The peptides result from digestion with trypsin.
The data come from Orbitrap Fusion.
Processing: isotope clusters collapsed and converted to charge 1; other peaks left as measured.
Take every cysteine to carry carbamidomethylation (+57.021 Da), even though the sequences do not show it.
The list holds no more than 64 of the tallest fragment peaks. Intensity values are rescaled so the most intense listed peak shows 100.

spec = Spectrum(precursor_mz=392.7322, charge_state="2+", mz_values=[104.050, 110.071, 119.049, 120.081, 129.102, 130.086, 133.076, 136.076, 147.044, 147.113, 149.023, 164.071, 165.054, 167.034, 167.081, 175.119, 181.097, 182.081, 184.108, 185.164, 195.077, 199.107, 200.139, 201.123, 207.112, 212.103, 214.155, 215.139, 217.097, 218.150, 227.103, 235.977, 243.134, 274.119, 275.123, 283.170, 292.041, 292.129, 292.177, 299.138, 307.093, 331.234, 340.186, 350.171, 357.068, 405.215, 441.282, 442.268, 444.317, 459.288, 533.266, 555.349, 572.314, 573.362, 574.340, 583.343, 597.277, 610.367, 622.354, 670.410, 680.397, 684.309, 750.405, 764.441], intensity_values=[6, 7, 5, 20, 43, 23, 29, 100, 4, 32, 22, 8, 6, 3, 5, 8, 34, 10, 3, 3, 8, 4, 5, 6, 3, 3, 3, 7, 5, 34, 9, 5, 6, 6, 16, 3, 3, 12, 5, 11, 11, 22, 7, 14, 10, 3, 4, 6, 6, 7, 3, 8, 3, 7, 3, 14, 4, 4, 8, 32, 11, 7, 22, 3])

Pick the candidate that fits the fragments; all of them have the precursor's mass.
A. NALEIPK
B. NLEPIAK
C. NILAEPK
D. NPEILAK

Candidate D: NPEILAK.

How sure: very high, 99%
Assignments: 129.102 y1-H2O, 218.150 y2, 147.113 y1, 670.410 y6, 130.086 y1-NH3, 331.234 y3, 555.349 y5-H2O, 195.077 b2-NH3, 573.362 y5, 340.186 int PEI, 444.317 y4, 201.123 y2-NH3, 200.139 y2-H2O, 212.103 b2, 184.108 a2